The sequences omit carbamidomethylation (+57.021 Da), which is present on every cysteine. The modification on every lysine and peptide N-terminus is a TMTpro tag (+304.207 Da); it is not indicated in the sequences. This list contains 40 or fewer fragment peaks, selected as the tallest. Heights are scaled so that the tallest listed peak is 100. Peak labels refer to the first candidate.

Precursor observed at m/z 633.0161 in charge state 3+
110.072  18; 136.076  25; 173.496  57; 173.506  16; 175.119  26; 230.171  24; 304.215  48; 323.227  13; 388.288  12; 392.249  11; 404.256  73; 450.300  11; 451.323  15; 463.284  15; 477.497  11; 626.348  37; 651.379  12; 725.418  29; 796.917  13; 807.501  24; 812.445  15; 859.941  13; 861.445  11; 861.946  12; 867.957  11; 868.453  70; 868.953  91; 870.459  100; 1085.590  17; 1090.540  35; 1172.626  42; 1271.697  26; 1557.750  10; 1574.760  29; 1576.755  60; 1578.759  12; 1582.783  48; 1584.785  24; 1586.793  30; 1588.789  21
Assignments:
y1	175.119
y2^2	304.215
y4	807.501
y4^2	404.256
y6	1085.590
y7	1172.626
y8	1271.697
b1	392.249
b2	463.284
b3	626.348
b4	725.418
b5	812.445
b7	1090.540
immonium Y	136.076
Call: SAYVSYDAEKR
How sure: very strong, 99%
Elemental formula: C72[13C]14H135N17[15N]4O26; Calculated monoisotopic mass: 1896.0238 Da; Cleavages seen: 8 of 10; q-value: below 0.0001; Organism: Mus musculus; Precursor neutral mass: 1896.026 Da; Order not fixed by the main ion series: Y6-D7, A8-E9

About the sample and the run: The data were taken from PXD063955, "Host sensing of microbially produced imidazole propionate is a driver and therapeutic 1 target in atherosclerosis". Species of origin: Mus musculus. Digest: trypsin. Which instrument and fragmentation? Orbitrap Fusion and HCD.